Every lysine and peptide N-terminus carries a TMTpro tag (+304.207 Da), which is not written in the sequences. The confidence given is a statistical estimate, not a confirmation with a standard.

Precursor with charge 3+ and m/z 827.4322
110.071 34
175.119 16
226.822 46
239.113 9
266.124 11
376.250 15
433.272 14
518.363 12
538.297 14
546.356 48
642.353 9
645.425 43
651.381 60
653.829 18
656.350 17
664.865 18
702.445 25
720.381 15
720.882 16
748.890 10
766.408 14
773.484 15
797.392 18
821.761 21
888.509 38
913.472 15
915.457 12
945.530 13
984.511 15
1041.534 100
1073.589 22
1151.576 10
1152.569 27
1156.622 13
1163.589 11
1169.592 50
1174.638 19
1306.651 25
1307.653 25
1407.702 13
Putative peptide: AGIVGADGQTHQGAFDLSYLR - 99%
Elemental formula: C103[13C]7H171N29[15N]2O34; Error: -1.3 ppm; Backbone bonds with an ion: 18 of 20; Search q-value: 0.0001; Neutral mass: 2479.275 Da; Order not fixed by the main ion series: S18-L20
Marked peaks: 110.071: imm. H, 175.119: y1, 239.113: internal-TH, 266.124: internal-HQ, 376.250: b1, 433.272: b2, 518.363: a3, 538.297: y4, 546.356: b3, 645.425: b4, 651.381: y5, 653.829: y11^2, 656.350: b11^2, 702.445: b5, 720.381: b12^2, 720.882: b12^2+i, 748.890: b13^2, 766.408: y6, 773.484: b6, 821.761: prec-17^3, 888.509: b7, 913.472: y7, 915.457: b16^2, 945.530: b8, 984.511: y8, 1041.534: y9, 1073.589: b9, 1151.576: y10-18, 1152.569: y10-17, 1156.622: b10-18, 1169.592: y10, 1174.638: b10, 1306.651: y11, 1307.653: y11+i, 1407.702: y12

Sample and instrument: Enzyme: trypsin. Note that the instrument was Orbitrap Fusion Lumos.